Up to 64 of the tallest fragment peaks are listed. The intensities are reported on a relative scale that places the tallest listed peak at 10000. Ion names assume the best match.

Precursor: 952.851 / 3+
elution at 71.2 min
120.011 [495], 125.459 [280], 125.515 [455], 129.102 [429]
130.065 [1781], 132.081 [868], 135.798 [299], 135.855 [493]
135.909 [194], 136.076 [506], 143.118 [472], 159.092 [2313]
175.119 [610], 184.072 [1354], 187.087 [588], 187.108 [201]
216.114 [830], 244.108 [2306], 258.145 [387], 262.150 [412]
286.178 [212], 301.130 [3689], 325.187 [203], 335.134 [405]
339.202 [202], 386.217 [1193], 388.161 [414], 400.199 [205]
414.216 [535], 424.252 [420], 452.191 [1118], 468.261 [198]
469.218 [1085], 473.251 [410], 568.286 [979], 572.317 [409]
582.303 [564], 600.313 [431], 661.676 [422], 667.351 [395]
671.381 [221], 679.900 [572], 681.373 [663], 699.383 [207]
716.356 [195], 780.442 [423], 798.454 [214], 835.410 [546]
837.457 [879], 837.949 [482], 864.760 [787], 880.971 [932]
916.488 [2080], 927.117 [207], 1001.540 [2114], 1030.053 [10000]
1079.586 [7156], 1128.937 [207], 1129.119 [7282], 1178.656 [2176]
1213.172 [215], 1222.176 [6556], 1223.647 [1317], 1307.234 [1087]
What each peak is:
y1: 175.119
y12^2+: 679.900
y15^2+: 837.457
y16^2+: 880.971
y17^2+: 916.488
y19^2+: 1001.540
y20^2+: 1030.053
y21^2+: 1079.586
y22^2+: 1129.119
y23^2+: 1178.656
y24^2+: 1222.176
y26^2+: 1307.234
b2: 244.108
b3: 301.130
b4: 414.216
b6: 600.313
b7: 699.383
b8: 798.454
y12-NH3^2+: 671.381
y24-H2O^2+: 1213.172
b6-H2O: 582.303
b7-H2O: 681.373
b8-H2O: 780.442
a2: 216.114
a4: 386.217
a6: 572.317
internal SV: 187.108
internal GIS: 258.145
internal SVV: 286.178
imm. W: 159.092
Peptide call: GWGISVVVGVAASGEEIATRPFQLVTGR, probable
Chemical formula: C128H206N36O38 | Calculated monoisotopic mass: 2855.5294 Da | Matched intensity: 75% | Backbone bonds with an ion: 13 of 27 | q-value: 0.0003 | Protein match: Alcohol dehydrogenase class-3 (ADH5, Q3ZC42) | Position in protein: 285-312 | Protein's organism: Bos taurus

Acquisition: The material is from Bos taurus. Laser capture microdissection of three cortical regions; soluble and insoluble fractions prepared; reduction, alkylation, Lys-C/trypsin digestion; LC-MS/MS on Q Exactive Plus. Recorded for this sample: material: lens cortex (laser capture microdissected). Proteins were digested with trypsin. Note that the data were acquired on Q Exactive Plus with HCD fragmentation.